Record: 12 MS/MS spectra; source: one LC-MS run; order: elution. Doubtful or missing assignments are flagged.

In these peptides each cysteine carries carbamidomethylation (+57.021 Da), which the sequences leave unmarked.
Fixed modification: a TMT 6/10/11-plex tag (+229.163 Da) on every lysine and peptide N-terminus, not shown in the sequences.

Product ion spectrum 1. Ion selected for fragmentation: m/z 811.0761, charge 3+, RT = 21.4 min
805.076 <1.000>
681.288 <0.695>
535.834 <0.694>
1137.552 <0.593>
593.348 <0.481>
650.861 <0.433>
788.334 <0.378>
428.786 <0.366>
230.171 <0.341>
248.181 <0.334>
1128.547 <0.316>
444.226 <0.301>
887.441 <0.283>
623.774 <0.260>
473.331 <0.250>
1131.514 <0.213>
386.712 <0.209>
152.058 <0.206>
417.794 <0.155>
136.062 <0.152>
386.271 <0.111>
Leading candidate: RAAEDDEDDDVDTKK plus a sodium ion in place of a proton (+21.982 Da), site not determined
Match confidence: 0.90
Neutral mass: 2430.206 Da
Peak labels:
805.076 <1.000> [parent-H2O 3+]
681.288 <0.695> [b10 2+]
535.834 <0.694> [y5 2+]
1137.552 <0.593> [?]
593.348 <0.481> [y6 2+]
650.861 <0.433> [y7 2+]
788.334 <0.378> [?]
428.786 <0.366> [?]
230.171 <0.341> [cleaved tag]
248.181 <0.334> [?]
1128.547 <0.316> [?]
444.226 <0.301> [b6 2+]
887.441 <0.283> [b6]
623.774 <0.260> [b9 2+]
473.331 <0.250> [?]
1131.514 <0.213> [b8]
386.712 <0.209> [b5 2+]
152.058 <0.206> [?]
417.794 <0.155> [y3 2+]
136.062 <0.152> [?]
386.271 <0.111> [b1]

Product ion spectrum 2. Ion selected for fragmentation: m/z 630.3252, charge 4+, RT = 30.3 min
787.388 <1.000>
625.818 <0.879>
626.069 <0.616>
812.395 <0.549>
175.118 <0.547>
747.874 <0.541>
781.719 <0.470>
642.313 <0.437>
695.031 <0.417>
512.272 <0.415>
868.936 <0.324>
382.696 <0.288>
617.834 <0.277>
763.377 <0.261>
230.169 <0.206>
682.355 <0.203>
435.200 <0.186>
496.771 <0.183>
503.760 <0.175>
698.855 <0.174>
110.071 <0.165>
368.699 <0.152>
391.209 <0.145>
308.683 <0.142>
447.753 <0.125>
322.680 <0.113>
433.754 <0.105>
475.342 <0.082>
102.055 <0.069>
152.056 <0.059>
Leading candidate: EREHLEMELEKAEMER via the M+1 peak
Match confidence: 0.99
Chemical formula: C100[13C]8H179N27[15N]2O35S2
Theoretical neutral mass: 2516.2769 Da
Bond coverage: 10 of 15
Neutral mass: 2517.272 Da (M+1 peak)
Stretches of unproven order: E1-E3, K11-E13, M14-E15
Peak labels:
787.388 <1.000> [?]
625.818 <0.879> [parent-NH3 4+]
626.069 <0.616> [parent-NH3 4+ isotope]
812.395 <0.549> [y11 2+]
175.118 <0.547> [y1]
747.874 <0.541> [y10 2+]
781.719 <0.470> [b15 3+]
642.313 <0.437> [b8 2+]
695.031 <0.417> [b13 3+]
512.272 <0.415> [b6 2+]
868.936 <0.324> [y12 2+]
382.696 <0.288> [b4-NH3 2+]
617.834 <0.277> [y8 2+]
763.377 <0.261> [b10 2+]
230.169 <0.206> [cleaved tag]
682.355 <0.203> [y9 2+]
435.200 <0.186> [y3]
496.771 <0.183> [y6 2+]
503.760 <0.175> [b6-NH3 2+]
698.855 <0.174> [b9 2+]
110.071 <0.165> [Imm-H]
368.699 <0.152> [?]
391.209 <0.145> [b4 2+]
308.683 <0.142> [?]
447.753 <0.125> [b5 2+]
322.680 <0.113> [b3 2+]
433.754 <0.105> [?]
475.342 <0.082> [?]
102.055 <0.069> [Imm-E]
152.056 <0.059> [?]

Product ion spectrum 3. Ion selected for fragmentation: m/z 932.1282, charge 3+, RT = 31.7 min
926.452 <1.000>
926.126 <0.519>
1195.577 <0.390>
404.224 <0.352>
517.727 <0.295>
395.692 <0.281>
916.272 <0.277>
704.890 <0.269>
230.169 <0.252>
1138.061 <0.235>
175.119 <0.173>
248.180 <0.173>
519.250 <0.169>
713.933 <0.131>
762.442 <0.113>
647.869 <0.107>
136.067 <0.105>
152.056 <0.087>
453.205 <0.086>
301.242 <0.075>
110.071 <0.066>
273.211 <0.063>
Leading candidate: GRGLEYLYLNVHDEDRDDQTR via the M+1 peak
Match confidence: 0.90
Chemical formula: C116[13C]4H186N35[15N]O41
Theoretical neutral mass: 2792.3681 Da
Bond coverage: 8 of 20
Neutral mass: 2793.363 Da (M+1 peak)
Stretches of unproven order: G1-L9, V11-D13, R16-D17, Q19-T20
Peak labels:
926.452 <1.000> [parent-NH3 3+ isotope]
926.126 <0.519> [parent-NH3 3+]
1195.577 <0.390> [b18 2+]
404.224 <0.352> [y3]
517.727 <0.295> [y8 2+]
395.692 <0.281> [y6 2+]
916.272 <0.277> [?]
704.890 <0.269> [b10 2+]
230.169 <0.252> [cleaved tag]
1138.061 <0.235> [b17 2+]
175.119 <0.173> [y1]
248.180 <0.173> [?]
519.250 <0.169> [y4]
713.933 <0.131> [?]
762.442 <0.113> [?]
647.869 <0.107> [b9 2+]
136.067 <0.105> [?]
152.056 <0.087> [?]
453.205 <0.086> [y7 2+]
301.242 <0.075> [?]
110.071 <0.066> [Imm-H]
273.211 <0.063> [?]

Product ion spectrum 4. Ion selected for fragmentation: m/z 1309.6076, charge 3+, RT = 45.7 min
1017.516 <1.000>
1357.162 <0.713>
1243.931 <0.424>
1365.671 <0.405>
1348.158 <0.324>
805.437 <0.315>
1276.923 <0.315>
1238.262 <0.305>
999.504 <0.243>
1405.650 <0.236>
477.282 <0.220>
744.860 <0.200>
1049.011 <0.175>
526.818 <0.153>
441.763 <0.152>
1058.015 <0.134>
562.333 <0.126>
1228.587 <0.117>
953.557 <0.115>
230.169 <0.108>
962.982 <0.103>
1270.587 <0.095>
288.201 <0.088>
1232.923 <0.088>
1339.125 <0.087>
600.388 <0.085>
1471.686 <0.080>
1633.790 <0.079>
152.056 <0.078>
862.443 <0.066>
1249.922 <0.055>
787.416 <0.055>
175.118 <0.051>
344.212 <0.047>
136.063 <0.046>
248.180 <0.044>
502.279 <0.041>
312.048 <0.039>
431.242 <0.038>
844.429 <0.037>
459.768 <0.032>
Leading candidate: NSASATTPLS(ph)GNSSRRGSGDTSS(ph)LIDPDTSLSELR via the M+1 peak
Match confidence: 0.10
Other possibilities: NSASATTPLS(ph)GNSSRRGSGDTS(ph)SLIDPDTSLSELR via the M+1 peak - 0.10; NSASATTPLSGNS(ph)SRRGSGDTSS(ph)LIDPDTSLSELR via the M+1 peak - 0.05; NSASATTPLSGNSSRRGS(ph)GDTSS(ph)LIDPDTSLSELR via the M+1 peak - 0.05
The doubt is over which residue is modified.
Neutral mass: 3925.801 Da (M+1 peak)
Peak labels for the first candidate:
1017.516 <1.000> [y9]
1357.162 <0.713> [?]
1243.931 <0.424> [?]
1365.671 <0.405> [?]
1348.158 <0.324> [?]
805.437 <0.315> [y7]
1276.923 <0.315> [?]
1238.262 <0.305> [?]
999.504 <0.243> [y9-H2O]
1405.650 <0.236> [?]
477.282 <0.220> [?]
744.860 <0.200> [?]
1049.011 <0.175> [?]
526.818 <0.153> [?]
441.763 <0.152> [?]
1058.015 <0.134> [b20-H3PO4 2+]
562.333 <0.126> [?]
1228.587 <0.117> [?]
953.557 <0.115> [?]
230.169 <0.108> [cleaved tag]
962.982 <0.103> [?]
1270.587 <0.095> [?]
288.201 <0.088> [y2]
1232.923 <0.088> [?]
1339.125 <0.087> [?]
600.388 <0.085> [?]
1471.686 <0.080> [?]
1633.790 <0.079> [?]
152.056 <0.078> [?]
862.443 <0.066> [b7]
1249.922 <0.055> [?]
787.416 <0.055> [?]
175.118 <0.051> [y1]
344.212 <0.047> [b1]
136.063 <0.046> [?]
248.180 <0.044> [?]
502.279 <0.041> [b3]
312.048 <0.039> [?]
431.242 <0.038> [b2]
844.429 <0.037> [b7-H2O]
459.768 <0.032> [?]

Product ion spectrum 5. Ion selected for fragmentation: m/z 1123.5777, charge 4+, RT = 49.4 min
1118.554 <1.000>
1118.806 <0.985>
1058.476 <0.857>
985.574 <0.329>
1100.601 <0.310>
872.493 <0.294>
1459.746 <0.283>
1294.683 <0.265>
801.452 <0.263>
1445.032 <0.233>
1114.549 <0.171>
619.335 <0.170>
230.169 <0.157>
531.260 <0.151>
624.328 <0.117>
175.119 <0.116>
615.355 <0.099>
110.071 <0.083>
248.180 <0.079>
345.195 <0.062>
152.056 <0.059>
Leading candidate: DADETKEWIEEKNQALNTDNYGHDLASVQALQR via the M+2 peak
Match confidence: 0.80
Neutral mass: 4490.282 Da (M+2 peak)
Peak labels:
1118.554 <1.000> [?]
1118.806 <0.985> [parent-NH3 4+]
1058.476 <0.857> [?]
985.574 <0.329> [y9]
1100.601 <0.310> [y10]
872.493 <0.294> [y8]
1459.746 <0.283> [b19 2+]
1294.683 <0.265> [y12]
801.452 <0.263> [y7]
1445.032 <0.233> [?]
1114.549 <0.171> [?]
619.335 <0.170> [y11 2+]
230.169 <0.157> [cleaved tag]
531.260 <0.151> [b3]
624.328 <0.117> [b7 2+]
175.119 <0.116> [y1]
615.355 <0.099> [y5]
110.071 <0.083> [Imm-H]
248.180 <0.079> [?]
345.195 <0.062> [b1]
152.056 <0.059> [?]

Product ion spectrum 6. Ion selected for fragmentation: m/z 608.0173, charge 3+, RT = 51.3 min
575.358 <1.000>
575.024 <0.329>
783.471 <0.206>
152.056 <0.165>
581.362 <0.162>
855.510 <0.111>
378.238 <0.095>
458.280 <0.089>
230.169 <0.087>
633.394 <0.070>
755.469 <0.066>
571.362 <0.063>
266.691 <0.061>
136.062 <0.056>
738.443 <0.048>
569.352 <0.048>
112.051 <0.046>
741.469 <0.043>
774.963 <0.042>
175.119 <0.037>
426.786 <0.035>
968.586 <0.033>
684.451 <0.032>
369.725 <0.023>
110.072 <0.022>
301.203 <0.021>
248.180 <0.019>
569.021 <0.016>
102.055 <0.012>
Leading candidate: LDLLGNLPGS(ph)KR via the M+1 peak
Match confidence: 0.99
Chemical formula: C72[13C]8H140N19[15N]2O24P
Theoretical neutral mass: 1820.0327 Da
Bond coverage: 8 of 11
Neutral mass: 1821.030 Da (M+1 peak)
Stretches of unproven order: L1-D2, P8-S10
Peak labels:
575.358 <1.000> [parent-H3PO4 3+ isotope]
575.024 <0.329> [parent-H3PO4 3+]
783.471 <0.206> [?]
152.056 <0.165> [?]
581.362 <0.162> [?]
855.510 <0.111> [b6]
378.238 <0.095> [y5-H3PO4 2+]
458.280 <0.089> [b2]
230.169 <0.087> [cleaved tag]
633.394 <0.070> [y10-H3PO4 2+]
755.469 <0.066> [y5-H3PO4]
571.362 <0.063> [b3]
266.691 <0.061> [y2 2+]
136.062 <0.056> [?]
738.443 <0.048> [?]
569.352 <0.048> [?]
112.051 <0.046> [?]
741.469 <0.043> [b5]
774.963 <0.042> [?]
175.119 <0.037> [y1]
426.786 <0.035> [?]
968.586 <0.033> [b7]
684.451 <0.032> [b4]
369.725 <0.023> [?]
110.072 <0.022> [?]
301.203 <0.021> [y3-H3PO4 2+]
248.180 <0.019> [?]
569.021 <0.016> [?]
102.055 <0.012> [?]

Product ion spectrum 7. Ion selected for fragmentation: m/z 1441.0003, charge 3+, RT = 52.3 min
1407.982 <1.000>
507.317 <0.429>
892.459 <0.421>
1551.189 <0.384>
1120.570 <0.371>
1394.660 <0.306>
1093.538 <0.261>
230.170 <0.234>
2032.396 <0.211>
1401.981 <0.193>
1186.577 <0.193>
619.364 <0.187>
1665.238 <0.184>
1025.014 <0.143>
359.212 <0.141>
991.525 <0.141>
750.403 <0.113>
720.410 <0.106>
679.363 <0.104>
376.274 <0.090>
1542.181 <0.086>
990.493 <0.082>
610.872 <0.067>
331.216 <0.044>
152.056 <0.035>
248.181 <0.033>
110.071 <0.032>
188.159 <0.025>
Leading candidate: EFITGDVEPTDAESEWHS(ph)ENEEEEKLAGDMK via the M+2 peak
Match confidence: 0.98
Chemical formula: C174[13C]12H284N40[15N]3O70PS
Theoretical neutral mass: 4317.9757 Da
Bond coverage: 12 of 30
Neutral mass: 4319.979 Da (M+2 peak)
Stretches of unproven order: F2-I3, G5-D6, P9-S18, E19-E24, K25-L26, G28-D29
Peak labels:
1407.982 <1.000> [?]
507.317 <0.429> [y2]
892.459 <0.421> [b6]
1551.189 <0.384> [?]
1120.570 <0.371> [b8]
1394.660 <0.306> [y20-H3PO4 2+]
1093.538 <0.261> [y15-H3PO4 2+]
230.170 <0.234> [cleaved tag]
2032.396 <0.211> [?]
1401.981 <0.193> [?]
1186.577 <0.193> [y16-H3PO4 2+]
619.364 <0.187> [b3]
1665.238 <0.184> [?]
1025.014 <0.143> [y14-H3PO4 2+]
359.212 <0.141> [b1]
991.525 <0.141> [b7]
750.403 <0.113> [y5]
720.410 <0.106> [b4]
679.363 <0.104> [y4]
376.274 <0.090> [y1]
1542.181 <0.086> [?]
990.493 <0.082> [y13 2+]
610.872 <0.067> [y7 2+]
331.216 <0.044> [a1]
152.056 <0.035> [?]
248.181 <0.033> [?]
110.071 <0.032> [Imm-H]
188.159 <0.025> [?]

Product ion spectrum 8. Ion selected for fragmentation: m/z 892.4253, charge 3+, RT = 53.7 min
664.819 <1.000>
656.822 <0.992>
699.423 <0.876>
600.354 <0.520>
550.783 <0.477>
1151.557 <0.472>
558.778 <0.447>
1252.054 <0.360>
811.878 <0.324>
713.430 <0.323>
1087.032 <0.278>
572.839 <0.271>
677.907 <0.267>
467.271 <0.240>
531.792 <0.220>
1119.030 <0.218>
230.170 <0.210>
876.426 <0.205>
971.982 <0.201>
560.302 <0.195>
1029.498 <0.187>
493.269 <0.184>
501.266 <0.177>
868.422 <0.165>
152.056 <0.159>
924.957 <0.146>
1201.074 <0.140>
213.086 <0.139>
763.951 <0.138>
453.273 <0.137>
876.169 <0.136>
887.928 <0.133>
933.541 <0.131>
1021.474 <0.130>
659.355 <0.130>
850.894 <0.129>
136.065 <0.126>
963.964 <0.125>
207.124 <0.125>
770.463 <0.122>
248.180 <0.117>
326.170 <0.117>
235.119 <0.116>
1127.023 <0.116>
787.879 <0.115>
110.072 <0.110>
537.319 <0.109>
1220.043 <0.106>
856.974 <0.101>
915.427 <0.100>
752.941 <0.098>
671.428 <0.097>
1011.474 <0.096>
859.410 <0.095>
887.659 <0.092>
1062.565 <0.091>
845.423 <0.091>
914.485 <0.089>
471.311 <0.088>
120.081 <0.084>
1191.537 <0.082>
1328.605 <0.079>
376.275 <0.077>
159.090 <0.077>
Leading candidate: PM(ox)CDLLWSDPDDRGGWGISPR
Match confidence: 0.45
Neutral mass: 2674.254 Da
Peak labels:
664.819 <1.000> [?]
656.822 <0.992> [y12 2+]
699.423 <0.876> [?]
600.354 <0.520> [?]
550.783 <0.477> [y10 2+]
1151.557 <0.472> [?]
558.778 <0.447> [?]
1252.054 <0.360> [?]
811.878 <0.324> [?]
713.430 <0.323> [?]
1087.032 <0.278> [?]
572.839 <0.271> [?]
677.907 <0.267> [?]
467.271 <0.240> [?]
531.792 <0.220> [?]
1119.030 <0.218> [?]
230.170 <0.210> [cleaved tag]
876.426 <0.205> [?]
971.982 <0.201> [?]
560.302 <0.195> [?]
1029.498 <0.187> [?]
493.269 <0.184> [y9 2+]
501.266 <0.177> [?]
868.422 <0.165> [?]
152.056 <0.159> [?]
924.957 <0.146> [?]
1201.074 <0.140> [?]
213.086 <0.139> [?]
763.951 <0.138> [?]
453.273 <0.137> [?]
876.169 <0.136> [?]
887.928 <0.133> [?]
933.541 <0.131> [?]
1021.474 <0.130> [y18 2+]
659.355 <0.130> [?]
850.894 <0.129> [y15 2+]
136.065 <0.126> [?]
963.964 <0.125> [y17 2+]
207.124 <0.125> [?]
770.463 <0.122> [?]
248.180 <0.117> [?]
326.170 <0.117> [?]
235.119 <0.116> [?]
1127.023 <0.116> [?]
787.879 <0.115> [?]
110.072 <0.110> [?]
537.319 <0.109> [?]
1220.043 <0.106> [?]
856.974 <0.101> [?]
915.427 <0.100> [?]
752.941 <0.098> [?]
671.428 <0.097> [?]
1011.474 <0.096> [?]
859.410 <0.095> [?]
887.659 <0.092> [?]
1062.565 <0.091> [?]
845.423 <0.091> [?]
914.485 <0.089> [?]
471.311 <0.088> [?]
120.081 <0.084> [?]
1191.537 <0.082> [?]
1328.605 <0.079> [?]
376.275 <0.077> [?]
159.090 <0.077> [Imm-W]

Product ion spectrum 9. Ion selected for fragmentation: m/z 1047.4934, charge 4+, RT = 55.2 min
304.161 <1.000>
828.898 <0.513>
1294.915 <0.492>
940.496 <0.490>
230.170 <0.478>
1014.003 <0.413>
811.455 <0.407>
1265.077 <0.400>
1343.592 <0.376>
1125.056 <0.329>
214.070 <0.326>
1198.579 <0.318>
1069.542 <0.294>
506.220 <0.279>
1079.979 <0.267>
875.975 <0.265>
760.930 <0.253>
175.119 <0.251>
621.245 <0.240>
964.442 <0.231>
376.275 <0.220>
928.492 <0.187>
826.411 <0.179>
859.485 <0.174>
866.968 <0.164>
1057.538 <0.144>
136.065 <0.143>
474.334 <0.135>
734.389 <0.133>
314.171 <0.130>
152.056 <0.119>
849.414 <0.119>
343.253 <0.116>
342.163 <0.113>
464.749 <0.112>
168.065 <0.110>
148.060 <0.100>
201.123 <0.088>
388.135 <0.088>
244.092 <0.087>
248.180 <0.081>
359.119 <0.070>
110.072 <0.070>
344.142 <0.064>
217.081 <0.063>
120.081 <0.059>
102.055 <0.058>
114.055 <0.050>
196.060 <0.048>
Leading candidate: LFEDDDSNEKLFDEEEDSSEKLFDDSDER via the M+2 peak
Match confidence: 0.90
Chemical formula: C170[13C]12H273N38[15N]3O71
Theoretical neutral mass: 4183.9326 Da
Bond coverage: 11 of 28
Neutral mass: 4185.944 Da (M+2 peak)
Stretches of unproven order: F2-D4, S7-K10, L11-D13, E14-D17, S18-D24, S26-D27
Peak labels:
304.161 <1.000> [y2]
828.898 <0.513> [y12 2+]
1294.915 <0.492> [?]
940.496 <0.490> [?]
230.170 <0.478> [cleaved tag]
1014.003 <0.413> [b13 2+]
811.455 <0.407> [?]
1265.077 <0.400> [b17 2+]
1343.592 <0.376> [b19-NH3 2+]
1125.056 <0.329> [?]
214.070 <0.326> [?]
1198.579 <0.318> [?]
1069.542 <0.294> [?]
506.220 <0.279> [y4]
1079.979 <0.267> [y16 2+]
875.975 <0.265> [?]
760.930 <0.253> [?]
175.119 <0.251> [y1]
621.245 <0.240> [y5]
964.442 <0.231> [b6]
376.275 <0.220> [?]
928.492 <0.187> [?]
826.411 <0.179> [b10 2+]
859.485 <0.174> [?]
866.968 <0.164> [?]
1057.538 <0.144> [?]
136.065 <0.143> [?]
474.334 <0.135> [?]
734.389 <0.133> [b4]
314.171 <0.130> [?]
152.056 <0.119> [?]
849.414 <0.119> [b5]
343.253 <0.116> [b1]
342.163 <0.113> [?]
464.749 <0.112> [?]
168.065 <0.110> [?]
148.060 <0.100> [?]
201.123 <0.088> [?]
388.135 <0.088> [int EEE]
244.092 <0.087> [int NE]
248.180 <0.081> [?]
359.119 <0.070> [?]
110.072 <0.070> [?]
344.142 <0.064> [?]
217.081 <0.063> [int SE]
120.081 <0.059> [Imm-F]
102.055 <0.058> [Imm-E]
114.055 <0.050> [?]
196.060 <0.048> [?]

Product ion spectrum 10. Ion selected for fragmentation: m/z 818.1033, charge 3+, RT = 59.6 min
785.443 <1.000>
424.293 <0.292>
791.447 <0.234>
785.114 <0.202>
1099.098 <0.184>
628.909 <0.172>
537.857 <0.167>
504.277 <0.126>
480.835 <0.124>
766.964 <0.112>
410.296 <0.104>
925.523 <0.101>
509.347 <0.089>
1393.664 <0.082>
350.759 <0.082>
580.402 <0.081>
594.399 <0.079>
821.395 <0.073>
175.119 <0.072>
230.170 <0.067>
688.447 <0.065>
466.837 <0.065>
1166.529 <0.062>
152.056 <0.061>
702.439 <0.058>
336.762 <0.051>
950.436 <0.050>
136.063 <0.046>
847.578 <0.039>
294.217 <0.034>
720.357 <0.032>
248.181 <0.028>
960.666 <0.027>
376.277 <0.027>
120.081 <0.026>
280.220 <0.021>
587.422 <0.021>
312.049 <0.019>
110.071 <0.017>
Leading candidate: KLFIGGLS(ph)FETTDESLR via the M+1 peak
Match confidence: 0.99
Chemical formula: C102[13C]8H178N23[15N]2O35P
Theoretical neutral mass: 2450.2864 Da
Bond coverage: 12 of 16
Neutral mass: 2451.288 Da (M+1 peak)
Stretches of unproven order: S8-F9, T12-D13, E14-L16
Peak labels:
785.443 <1.000> [parent-H3PO4 3+ isotope]
424.293 <0.292> [b3 2+]
791.447 <0.234> [?]
785.114 <0.202> [parent-H3PO4 3+]
1099.098 <0.184> [?]
628.909 <0.172> [b8-H3PO4 2+]
537.857 <0.167> [b6 2+]
504.277 <0.126> [y4]
480.835 <0.124> [b4 2+]
766.964 <0.112> [b10-H3PO4 2+]
410.296 <0.104> [?]
925.523 <0.101> [b13-H3PO4 2+]
509.347 <0.089> [b5 2+]
1393.664 <0.082> [y13-H3PO4]
350.759 <0.082> [b2 2+]
580.402 <0.081> [?]
594.399 <0.079> [b7 2+]
821.395 <0.073> [y7]
175.119 <0.072> [y1]
230.170 <0.067> [cleaved tag]
688.447 <0.065> [?]
466.837 <0.065> [?]
1166.529 <0.062> [y10-H3PO4]
152.056 <0.061> [?]
702.439 <0.058> [b9-H3PO4 2+]
336.762 <0.051> [?]
950.436 <0.050> [y8]
136.063 <0.046> [?]
847.578 <0.039> [b3]
294.217 <0.034> [b1 2+]
720.357 <0.032> [y6]
248.181 <0.028> [?]
960.666 <0.027> [b4]
376.277 <0.027> [?]
120.081 <0.026> [Imm-F]
280.220 <0.021> [?]
587.422 <0.021> [b1]
312.049 <0.019> [?]
110.071 <0.017> [?]

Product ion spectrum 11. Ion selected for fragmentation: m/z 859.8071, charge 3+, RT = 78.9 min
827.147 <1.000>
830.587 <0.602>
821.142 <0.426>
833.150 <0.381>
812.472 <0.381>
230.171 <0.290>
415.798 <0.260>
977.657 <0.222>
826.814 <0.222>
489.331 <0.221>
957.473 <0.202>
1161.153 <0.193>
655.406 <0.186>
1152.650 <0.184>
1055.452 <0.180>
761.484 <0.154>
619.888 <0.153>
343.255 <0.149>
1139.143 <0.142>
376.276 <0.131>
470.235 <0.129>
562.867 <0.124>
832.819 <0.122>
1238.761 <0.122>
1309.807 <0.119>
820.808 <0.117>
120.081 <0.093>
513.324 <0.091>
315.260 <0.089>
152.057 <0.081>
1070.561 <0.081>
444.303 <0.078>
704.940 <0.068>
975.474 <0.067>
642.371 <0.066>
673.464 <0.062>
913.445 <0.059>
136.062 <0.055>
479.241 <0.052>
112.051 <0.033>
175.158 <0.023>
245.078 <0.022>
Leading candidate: ITS(ph)EAEDLVANFFPKK via the M+1 peak
Match confidence: 0.98
Chemical formula: C107[13C]12H190N22[15N]3O35P
Theoretical neutral mass: 2575.3907 Da
Bond coverage: 10 of 15
Neutral mass: 2576.399 Da (M+1 peak)
Stretches of unproven order: S3-D7, P14-K15
Peak labels:
827.147 <1.000> [parent-H3PO4 3+ isotope]
830.587 <0.602> [y3]
821.142 <0.426> [?]
833.150 <0.381> [?]
812.472 <0.381> [?]
230.171 <0.290> [cleaved tag]
415.798 <0.260> [y3 2+]
977.657 <0.222> [y4]
826.814 <0.222> [parent-H3PO4 3+]
489.331 <0.221> [y4 2+]
957.473 <0.202> [b7-H3PO4]
1161.153 <0.193> [?]
655.406 <0.186> [y7 2+]
1152.650 <0.184> [?]
1055.452 <0.180> [b7]
761.484 <0.154> [y9 2+]
619.888 <0.153> [y6 2+]
343.255 <0.149> [b1]
1139.143 <0.142> [?]
376.276 <0.131> [y1]
470.235 <0.129> [?]
562.867 <0.124> [y5 2+]
832.819 <0.122> [?]
1238.761 <0.122> [y6]
1309.807 <0.119> [y7]
820.808 <0.117> [?]
120.081 <0.093> [Imm-F]
513.324 <0.091> [b3-H3PO4]
315.260 <0.089> [a1]
152.057 <0.081> [?]
1070.561 <0.081> [b8-H3PO4]
444.303 <0.078> [b2]
704.940 <0.068> [y8 2+]
975.474 <0.067> [?]
642.371 <0.066> [b4-H3PO4]
673.464 <0.062> [?]
913.445 <0.059> [?]
136.062 <0.055> [?]
479.241 <0.052> [?]
112.051 <0.033> [?]
175.158 <0.023> [?]
245.078 <0.022> [int ED]

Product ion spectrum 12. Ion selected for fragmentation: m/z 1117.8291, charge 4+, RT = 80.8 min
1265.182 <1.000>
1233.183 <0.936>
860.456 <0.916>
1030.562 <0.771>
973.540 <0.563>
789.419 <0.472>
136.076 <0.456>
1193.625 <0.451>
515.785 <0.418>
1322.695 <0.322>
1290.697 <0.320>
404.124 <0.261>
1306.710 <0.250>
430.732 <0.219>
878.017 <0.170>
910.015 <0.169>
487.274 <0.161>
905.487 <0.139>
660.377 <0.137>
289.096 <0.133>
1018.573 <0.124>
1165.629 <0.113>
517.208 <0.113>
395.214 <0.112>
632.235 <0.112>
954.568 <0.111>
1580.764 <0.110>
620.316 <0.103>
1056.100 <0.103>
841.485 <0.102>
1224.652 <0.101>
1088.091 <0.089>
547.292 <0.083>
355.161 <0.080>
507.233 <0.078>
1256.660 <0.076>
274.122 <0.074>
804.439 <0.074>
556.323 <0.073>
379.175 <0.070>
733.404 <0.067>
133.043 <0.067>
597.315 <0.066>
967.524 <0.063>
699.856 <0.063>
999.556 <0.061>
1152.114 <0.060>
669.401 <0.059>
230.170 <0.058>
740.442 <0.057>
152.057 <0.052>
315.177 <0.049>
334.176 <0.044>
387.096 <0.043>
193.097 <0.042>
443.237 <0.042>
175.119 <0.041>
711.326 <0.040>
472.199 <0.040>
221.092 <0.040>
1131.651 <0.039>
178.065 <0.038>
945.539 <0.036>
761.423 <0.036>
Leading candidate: ESTLEAIGYICQDIDPEQLQDKSNEILTAIIQGM(ox)R via the M+2 peak
Match confidence: 0.95
Chemical formula: C186[13C]8H319N47[15N]2O66S2
Theoretical neutral mass: 4465.2762 Da
Bond coverage: 21 of 34
Neutral mass: 4467.287 Da (M+2 peak)
Stretches of unproven order: E1-T3, C11-I14, P16-Q20, K22-E25, G33-M34
Peak labels:
1265.182 <1.000> [y20 2+]
1233.183 <0.936> [y20-CH4SO 2+]
860.456 <0.916> [b6]
1030.562 <0.771> [b8]
973.540 <0.563> [b7]
789.419 <0.472> [b5]
136.076 <0.456> [Imm-Y]
1193.625 <0.451> [b9]
515.785 <0.418> [?]
1322.695 <0.322> [y21 2+]
1290.697 <0.320> [y21-CH4SO 2+]
404.124 <0.261> [int CQD]
1306.710 <0.250> [b10]
430.732 <0.219> [?]
878.017 <0.170> [y14-CH4SO 2+]
910.015 <0.169> [y14 2+]
487.274 <0.161> [?]
905.487 <0.139> [y8]
660.377 <0.137> [b4]
289.096 <0.133> [int CQ]
1018.573 <0.124> [y9]
1165.629 <0.113> [a9]
517.208 <0.113> [int ICQD]
395.214 <0.112> [?]
632.235 <0.112> [?]
954.568 <0.111> [y9-CH4SO]
1580.764 <0.110> [?]
620.316 <0.103> [y5]
1056.100 <0.103> [?]
841.485 <0.102> [y8-CH4SO]
1224.652 <0.101> [?]
1088.091 <0.089> [?]
547.292 <0.083> [b3]
355.161 <0.080> [int PEQ]
507.233 <0.078> [y4]
1256.660 <0.076> [y20-NH3 2+]
274.122 <0.074> [int IC]
804.439 <0.074> [y7]
556.323 <0.073> [y5-CH4SO]
379.175 <0.070> [y3]
733.404 <0.067> [y6]
133.043 <0.067> [Imm-C(cam)]
597.315 <0.066> [?]
967.524 <0.063> [y15 2+]
699.856 <0.063> [?]
999.556 <0.061> [?]
1152.114 <0.060> [?]
669.401 <0.059> [y6-CH4SO]
230.170 <0.058> [cleaved tag]
740.442 <0.057> [y7-CH4SO]
152.057 <0.052> [?]
315.177 <0.049> [y3-CH4SO]
334.176 <0.044> [int IGY]
387.096 <0.043> [?]
193.097 <0.042> [int GY-CO]
443.237 <0.042> [y4-CH4SO]
175.119 <0.041> [y1]
711.326 <0.040> [int PEQLQD]
472.199 <0.040> [?]
221.092 <0.040> [int GY]
1131.651 <0.039> [y10]
178.065 <0.038> [?]
945.539 <0.036> [a7]
761.423 <0.036> [a5]

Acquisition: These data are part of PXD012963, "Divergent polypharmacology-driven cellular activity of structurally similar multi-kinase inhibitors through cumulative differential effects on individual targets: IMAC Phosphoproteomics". The material is from Homo sapiens. H1155 cells treated 3 h with 1 µM drug or DMSO; TMT 6-plex labelling, basic pH reversed-phase fractionation into 12 fractions, IMAC phosphopeptide enrichment; nano C18 LC, 120 min gradient, Q Exactive Plus data-dependent MS/MS. Sample details: strain: NCI-H1155; material: cells; health: lung cancer cell line; dose: 1 µM; time: 3 h; extract: IMAC phosphopeptide enrichment; tmt channels: DMSO vehicle, foretinib, cabozantinib (duplicates each). The protease used was trypsin.